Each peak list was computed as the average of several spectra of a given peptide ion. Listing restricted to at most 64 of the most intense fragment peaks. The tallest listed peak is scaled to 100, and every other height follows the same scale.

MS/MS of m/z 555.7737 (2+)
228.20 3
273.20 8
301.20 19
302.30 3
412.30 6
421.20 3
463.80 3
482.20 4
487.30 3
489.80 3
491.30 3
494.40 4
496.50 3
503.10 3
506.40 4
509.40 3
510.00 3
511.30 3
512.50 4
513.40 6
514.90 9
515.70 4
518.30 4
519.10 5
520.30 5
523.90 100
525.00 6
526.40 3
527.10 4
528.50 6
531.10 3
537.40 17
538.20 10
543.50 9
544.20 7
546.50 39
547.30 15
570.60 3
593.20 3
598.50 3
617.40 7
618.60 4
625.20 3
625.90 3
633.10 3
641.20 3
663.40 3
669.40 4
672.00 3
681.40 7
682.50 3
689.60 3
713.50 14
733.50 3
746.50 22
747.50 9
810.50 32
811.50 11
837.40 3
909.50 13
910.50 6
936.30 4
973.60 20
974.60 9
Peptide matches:
* HYEM[+15.9949]LFVR [firm, 99%]
Formula: C51H75N13O13S
Monoisotopic mass: 1109.5328 Da
Intensity explained: 30%
Bond coverage: 5 of 7
Source protein: LSM complex subunit lsm3 (lsm3, Q9Y7M4)
Annotation: precursor-18^2+ (546.50); y6 (810.50); y7 (973.60); b2 (301.20); y6 isotope (811.50); y7 isotope (974.60); a2 (273.20); y5 (681.40); b3-18 (412.30); b6 (837.40); y5 isotope (682.50); y3 (421.20)

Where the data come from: The sample derives from Schizosaccharomyces pombe. The fragments were produced by CID. MS2 resolution: low (0.5 m/z tolerance).